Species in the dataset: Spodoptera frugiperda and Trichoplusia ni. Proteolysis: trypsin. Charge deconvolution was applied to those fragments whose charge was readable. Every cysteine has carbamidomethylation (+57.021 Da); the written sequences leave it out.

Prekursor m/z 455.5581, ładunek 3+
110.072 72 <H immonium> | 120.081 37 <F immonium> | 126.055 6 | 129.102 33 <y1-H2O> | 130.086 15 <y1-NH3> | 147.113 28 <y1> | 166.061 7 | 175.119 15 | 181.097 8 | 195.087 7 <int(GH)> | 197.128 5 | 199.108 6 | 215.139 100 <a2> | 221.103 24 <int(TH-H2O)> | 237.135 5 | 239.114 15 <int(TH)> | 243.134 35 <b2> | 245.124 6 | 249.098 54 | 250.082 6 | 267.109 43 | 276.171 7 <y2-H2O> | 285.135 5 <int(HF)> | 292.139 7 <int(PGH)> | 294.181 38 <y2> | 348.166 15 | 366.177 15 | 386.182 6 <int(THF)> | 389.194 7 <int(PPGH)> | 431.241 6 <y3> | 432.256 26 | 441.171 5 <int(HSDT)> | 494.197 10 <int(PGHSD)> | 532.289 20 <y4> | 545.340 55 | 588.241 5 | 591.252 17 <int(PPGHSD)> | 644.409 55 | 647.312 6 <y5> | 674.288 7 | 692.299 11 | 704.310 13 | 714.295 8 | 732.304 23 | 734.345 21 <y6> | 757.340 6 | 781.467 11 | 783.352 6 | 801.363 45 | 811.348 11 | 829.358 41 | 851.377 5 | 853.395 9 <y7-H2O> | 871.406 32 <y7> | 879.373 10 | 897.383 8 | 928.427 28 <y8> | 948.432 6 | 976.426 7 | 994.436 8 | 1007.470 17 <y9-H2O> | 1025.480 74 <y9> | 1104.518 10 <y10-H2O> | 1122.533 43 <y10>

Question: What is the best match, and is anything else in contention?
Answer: IEPPGHSDTHFK
Confidence in the match: 0.99
Alternative assignments: -